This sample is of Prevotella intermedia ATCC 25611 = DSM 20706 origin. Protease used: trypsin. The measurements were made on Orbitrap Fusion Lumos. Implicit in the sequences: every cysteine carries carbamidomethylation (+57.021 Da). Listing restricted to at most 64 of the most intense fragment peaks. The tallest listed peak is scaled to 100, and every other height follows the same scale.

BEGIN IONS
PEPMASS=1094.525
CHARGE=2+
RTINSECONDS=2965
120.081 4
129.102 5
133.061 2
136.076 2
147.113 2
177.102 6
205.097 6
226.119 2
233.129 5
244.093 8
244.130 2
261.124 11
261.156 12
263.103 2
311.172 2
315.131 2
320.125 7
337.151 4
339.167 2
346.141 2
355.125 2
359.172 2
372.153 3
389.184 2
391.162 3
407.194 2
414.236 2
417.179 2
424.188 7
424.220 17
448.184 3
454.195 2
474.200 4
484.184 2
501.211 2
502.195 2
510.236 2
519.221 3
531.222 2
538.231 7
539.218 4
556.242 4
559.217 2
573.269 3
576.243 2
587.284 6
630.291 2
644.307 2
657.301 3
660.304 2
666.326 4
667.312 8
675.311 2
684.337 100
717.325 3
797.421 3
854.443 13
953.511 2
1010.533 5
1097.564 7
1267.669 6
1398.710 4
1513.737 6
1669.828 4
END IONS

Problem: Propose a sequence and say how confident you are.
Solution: GFDQAGVDMGLSGVGIPYYNK
Certainty: very high, 99%

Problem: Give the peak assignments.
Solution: 120.081 [imm F], 129.102 [y1-H2O], 136.076 [imm Y], 147.113 [y1], 177.102 [a2], 205.097 [b2], 233.129 [internal PY-CO], 244.093 [internal DQ], 244.130 [y2-NH3], 261.124 [internal PY], 261.156 [y2], 263.103 [internal FD], 315.131 [internal DQA], 320.125 [b3], 346.141 [internal VDM], 372.153 [internal DQAG], 389.184 [internal MGLS], 391.162 [internal FDQ], 407.194 [y3-NH3], 417.179 [internal DMGL], 424.188 [internal PYY], 424.220 [y3], 448.184 [b4], 501.211 [b5-H2O], 502.195 [b5-NH3], 519.221 [b5], 538.231 [internal PYYN], 559.217 [b6-NH3], 576.243 [b6], 587.284 [y4], 657.301 [b7-H2O], 667.312 [y5-NH3], 675.311 [b7], 684.337 [y5], 797.421 [y6], 854.443 [y7], 953.511 [y8], 1010.533 [y9], 1097.564 [y10], 1267.669 [y12], 1398.710 [y13], 1513.737 [y14], 1669.828 [y16]

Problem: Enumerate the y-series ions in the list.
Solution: y1, y2, y3, y4, y5, y6, y7, y8, y9, y10, y12, y13, y14 and y16.